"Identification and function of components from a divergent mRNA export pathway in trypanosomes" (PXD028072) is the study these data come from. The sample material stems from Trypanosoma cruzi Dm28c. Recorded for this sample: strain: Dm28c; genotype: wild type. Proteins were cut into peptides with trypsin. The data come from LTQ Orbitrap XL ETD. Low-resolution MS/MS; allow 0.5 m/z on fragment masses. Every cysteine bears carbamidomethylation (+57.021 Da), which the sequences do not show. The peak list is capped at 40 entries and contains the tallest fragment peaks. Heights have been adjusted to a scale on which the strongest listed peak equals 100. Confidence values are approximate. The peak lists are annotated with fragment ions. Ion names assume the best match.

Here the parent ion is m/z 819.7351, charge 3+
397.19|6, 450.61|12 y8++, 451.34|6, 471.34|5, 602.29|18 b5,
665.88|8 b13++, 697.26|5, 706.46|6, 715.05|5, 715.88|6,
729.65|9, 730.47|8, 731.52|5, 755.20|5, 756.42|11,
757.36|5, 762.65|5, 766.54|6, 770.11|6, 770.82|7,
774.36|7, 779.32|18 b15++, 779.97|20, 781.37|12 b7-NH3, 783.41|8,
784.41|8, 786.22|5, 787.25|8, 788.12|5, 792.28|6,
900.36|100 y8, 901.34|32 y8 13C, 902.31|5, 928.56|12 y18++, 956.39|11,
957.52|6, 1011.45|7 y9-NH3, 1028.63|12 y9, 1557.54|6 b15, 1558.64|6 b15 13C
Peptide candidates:
1) MKNEVPVAESSSAVQPPSDDTIR | 90%
Precursor error: -0.8 ppm; Explained intensity: 55%; Bond coverage: 4 of 22; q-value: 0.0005; Order taken from the database: M1-V5, P6-A13, P16-R23